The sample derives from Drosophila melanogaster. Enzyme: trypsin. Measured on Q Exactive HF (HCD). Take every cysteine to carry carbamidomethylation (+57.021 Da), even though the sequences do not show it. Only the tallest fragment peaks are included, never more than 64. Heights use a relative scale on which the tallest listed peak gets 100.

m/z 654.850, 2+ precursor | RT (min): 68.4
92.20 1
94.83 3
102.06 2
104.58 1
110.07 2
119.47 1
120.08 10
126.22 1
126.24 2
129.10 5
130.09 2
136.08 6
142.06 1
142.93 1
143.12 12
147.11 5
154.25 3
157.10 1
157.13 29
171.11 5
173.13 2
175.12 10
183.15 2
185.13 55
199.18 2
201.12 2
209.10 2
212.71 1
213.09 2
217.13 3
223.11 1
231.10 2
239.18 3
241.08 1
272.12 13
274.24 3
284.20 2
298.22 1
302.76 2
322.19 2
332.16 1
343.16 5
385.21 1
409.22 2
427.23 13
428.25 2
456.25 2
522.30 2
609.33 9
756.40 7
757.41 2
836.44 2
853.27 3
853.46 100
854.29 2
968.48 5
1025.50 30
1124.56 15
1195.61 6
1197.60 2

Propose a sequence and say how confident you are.
1. IAVGDPFSLSFR	near certain

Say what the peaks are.
120.08,immonium F
129.10,int VG-CO
143.12,int AV-CO
157.10,int VG
157.13,a(2)
171.11,int AV
173.13,int SL-CO
175.12,y(1)
185.13,b(2)
201.12,int SL
213.09,int DP
272.12,int VGD
284.20,b(3)
322.19,y(2)
332.16,int PFS
343.16,int AVGD
409.22,y(3)
427.23,y(7)(2+)
428.25,a(5)
456.25,b(5)
522.30,y(4)
609.33,y(5)
756.40,y(6)
853.46,y(7)
968.48,y(8)
1025.50,y(9)
1124.56,y(10)
1195.61,y(11)

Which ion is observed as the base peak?
m/z 853.46 is labelled y(7), which refers to the last 7 residues (PFSLSFR), charge 1+.